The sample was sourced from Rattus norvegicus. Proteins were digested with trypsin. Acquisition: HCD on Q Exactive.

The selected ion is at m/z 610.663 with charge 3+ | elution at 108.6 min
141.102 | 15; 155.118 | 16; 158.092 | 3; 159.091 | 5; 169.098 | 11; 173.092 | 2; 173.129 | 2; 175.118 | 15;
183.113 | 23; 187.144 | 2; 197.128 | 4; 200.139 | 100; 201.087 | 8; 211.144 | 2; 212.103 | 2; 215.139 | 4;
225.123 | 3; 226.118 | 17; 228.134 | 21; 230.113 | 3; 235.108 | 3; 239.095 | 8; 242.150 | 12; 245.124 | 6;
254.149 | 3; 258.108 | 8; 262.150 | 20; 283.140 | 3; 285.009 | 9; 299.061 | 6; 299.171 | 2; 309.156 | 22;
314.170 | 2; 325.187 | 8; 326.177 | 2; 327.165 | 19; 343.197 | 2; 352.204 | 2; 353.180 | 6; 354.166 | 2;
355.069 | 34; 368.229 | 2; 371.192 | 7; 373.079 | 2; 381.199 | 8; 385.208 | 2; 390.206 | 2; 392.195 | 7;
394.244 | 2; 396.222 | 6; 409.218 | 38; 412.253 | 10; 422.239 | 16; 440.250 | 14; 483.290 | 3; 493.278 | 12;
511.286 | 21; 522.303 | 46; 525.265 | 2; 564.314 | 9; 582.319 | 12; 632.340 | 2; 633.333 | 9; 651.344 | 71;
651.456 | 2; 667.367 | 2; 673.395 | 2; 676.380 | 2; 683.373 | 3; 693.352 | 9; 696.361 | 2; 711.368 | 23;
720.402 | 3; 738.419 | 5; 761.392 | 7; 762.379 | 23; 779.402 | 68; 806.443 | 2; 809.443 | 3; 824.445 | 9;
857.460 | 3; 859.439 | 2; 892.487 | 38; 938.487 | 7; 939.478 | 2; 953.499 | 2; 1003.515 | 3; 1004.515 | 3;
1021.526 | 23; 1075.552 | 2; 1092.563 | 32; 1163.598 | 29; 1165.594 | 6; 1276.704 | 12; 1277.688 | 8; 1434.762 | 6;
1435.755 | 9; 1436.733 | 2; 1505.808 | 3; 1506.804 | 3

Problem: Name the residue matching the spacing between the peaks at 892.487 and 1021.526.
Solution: A gap of 129.039 fits glutamate (E), residue mass 129.043.

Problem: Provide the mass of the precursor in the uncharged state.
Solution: 1828.967 Da, where the mass equals 3 times (m/z − 1.00728).

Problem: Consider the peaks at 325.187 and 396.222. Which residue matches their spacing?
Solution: Difference 71.035, in line with alanine (A) (residue mass 71.037).

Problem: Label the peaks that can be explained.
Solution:
175.118 → y1+
262.150 → y2+
409.218 → y3+
522.303 → y4+
651.344 → y5+
326.177 → y5++
779.402 → y6+
390.206 → y6++
892.487 → y7+
1021.526 → y8+
1092.563 → y9+
1163.598 → y10+
1276.704 → y11+
1434.762 → y13+
1505.808 → y14+
228.134 → b2+
325.187 → b3+
396.222 → b4+
667.367 → b7+
738.419 → b8+
809.443 → b9+
938.487 → b10+
158.092 → y1-NH3+
245.124 → y2-NH3+
392.195 → y3-NH3+
633.333 → y5-H2O+
761.392 → y6-H2O+
762.379 → y6-NH3+
381.199 → y6-H2O++
1003.515 → y8-H2O+
1004.515 → y8-NH3+
1075.552 → y9-NH3+
720.402 → b8-H2O+
200.139 → a2+
368.229 → a4+
141.102 → int PA-CO
169.098 → int PA
173.092 → int AE-CO
187.144 → int TL-CO
197.128 → int TL-H2O
201.087 → int AE
211.144 → int LP
212.103 → int AGT-H2O
215.139 → int TL
226.118 → int PAG
230.113 → int AGT
235.108 → int FS
242.150 → int LQ
258.108 → int QE
314.170 → int AEL
327.165 → int PAGT
343.197 → int AGTL
353.180 → int ELQ-H2O
371.192 → int ELQ
385.208 → int LAAE
440.250 → int PAGTL
511.286 → int PAGTLA
1435.755 → y13+ iso1
1506.804 → y14+ iso1

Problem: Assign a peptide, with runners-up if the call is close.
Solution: NLPAGTLAAELQEIFSR (confident)

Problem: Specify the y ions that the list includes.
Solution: y1, y2, y3, y4, y5, y6, y7, y8, y9, y10, y11, y13 and y14.

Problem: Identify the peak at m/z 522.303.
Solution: Identity of m/z 522.303: y4+ - the last 4 residues (IFSR), charge 1+.

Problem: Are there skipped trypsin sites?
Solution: None were missed.